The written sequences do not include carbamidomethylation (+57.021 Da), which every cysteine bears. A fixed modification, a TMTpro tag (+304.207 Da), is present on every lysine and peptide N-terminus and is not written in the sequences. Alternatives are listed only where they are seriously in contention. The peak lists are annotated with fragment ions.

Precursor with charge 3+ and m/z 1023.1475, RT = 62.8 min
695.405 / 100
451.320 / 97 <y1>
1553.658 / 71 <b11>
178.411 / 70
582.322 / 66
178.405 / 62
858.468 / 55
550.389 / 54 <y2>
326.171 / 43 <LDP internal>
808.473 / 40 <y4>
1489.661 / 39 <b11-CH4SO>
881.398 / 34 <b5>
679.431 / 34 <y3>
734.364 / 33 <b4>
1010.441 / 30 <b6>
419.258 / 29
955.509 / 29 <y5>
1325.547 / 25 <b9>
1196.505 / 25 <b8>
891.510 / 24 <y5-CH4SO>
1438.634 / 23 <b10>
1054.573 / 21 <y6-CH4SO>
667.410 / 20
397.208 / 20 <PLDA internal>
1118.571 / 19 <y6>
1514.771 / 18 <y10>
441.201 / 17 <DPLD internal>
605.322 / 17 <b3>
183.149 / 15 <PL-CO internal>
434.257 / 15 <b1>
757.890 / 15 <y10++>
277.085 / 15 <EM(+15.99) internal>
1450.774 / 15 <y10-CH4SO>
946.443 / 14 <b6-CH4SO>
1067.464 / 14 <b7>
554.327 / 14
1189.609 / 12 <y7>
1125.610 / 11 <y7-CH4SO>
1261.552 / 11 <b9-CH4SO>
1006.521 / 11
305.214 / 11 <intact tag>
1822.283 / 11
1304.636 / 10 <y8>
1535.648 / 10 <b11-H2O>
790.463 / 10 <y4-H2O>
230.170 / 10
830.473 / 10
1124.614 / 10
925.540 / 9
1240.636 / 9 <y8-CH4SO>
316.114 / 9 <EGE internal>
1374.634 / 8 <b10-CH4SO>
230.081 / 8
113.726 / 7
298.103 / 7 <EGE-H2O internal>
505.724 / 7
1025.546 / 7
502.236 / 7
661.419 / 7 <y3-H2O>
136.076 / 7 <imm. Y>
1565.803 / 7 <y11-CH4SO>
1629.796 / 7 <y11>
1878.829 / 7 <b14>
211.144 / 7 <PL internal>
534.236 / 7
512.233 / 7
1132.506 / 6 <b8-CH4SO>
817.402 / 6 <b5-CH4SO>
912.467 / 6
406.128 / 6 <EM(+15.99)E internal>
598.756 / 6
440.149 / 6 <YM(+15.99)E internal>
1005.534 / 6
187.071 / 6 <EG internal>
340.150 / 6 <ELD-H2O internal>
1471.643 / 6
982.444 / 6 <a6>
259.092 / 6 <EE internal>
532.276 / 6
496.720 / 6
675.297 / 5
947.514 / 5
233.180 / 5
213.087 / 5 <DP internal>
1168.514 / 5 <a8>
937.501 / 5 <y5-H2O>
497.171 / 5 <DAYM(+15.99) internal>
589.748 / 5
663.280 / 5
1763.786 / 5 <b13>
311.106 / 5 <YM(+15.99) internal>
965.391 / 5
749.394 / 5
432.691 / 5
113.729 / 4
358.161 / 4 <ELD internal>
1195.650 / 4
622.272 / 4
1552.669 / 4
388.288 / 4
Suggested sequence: EGNEM(+15.99)EGEELDPLDAYM(+15.99)EEVK
P(correct): 99%
Next best: none close
PTMs: oxidation on M5 and oxidation on M17
Molecular formula: C117[13C]14H205N25[15N]4O50S2
Monoisotopic mass: 3066.4183 Da
Explained intensity: 63%
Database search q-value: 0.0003
Protein: Probable ATP-dependent RNA helicase DDX46 (DDX46, Q7L014)
Residues: 216-236
Taxon: Homo sapiens

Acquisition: Species of origin: Homo sapiens. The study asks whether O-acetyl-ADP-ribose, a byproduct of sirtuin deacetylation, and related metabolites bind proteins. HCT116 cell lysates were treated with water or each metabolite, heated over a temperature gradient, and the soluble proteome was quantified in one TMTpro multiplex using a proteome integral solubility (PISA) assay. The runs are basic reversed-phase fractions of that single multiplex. Sample conditions: strain: HCT116; material: cell lysate; extract: soluble fraction after 48-58 °C heat gradient; multiplexed treatments: water control, O-acetyl-ADP-ribose, ADP-ribose, nicotinamide, NAD, AMP (1 mM each). Digestion protease: trypsin. Recorded with HCD fragmentation (instrument: Orbitrap Fusion Lumos).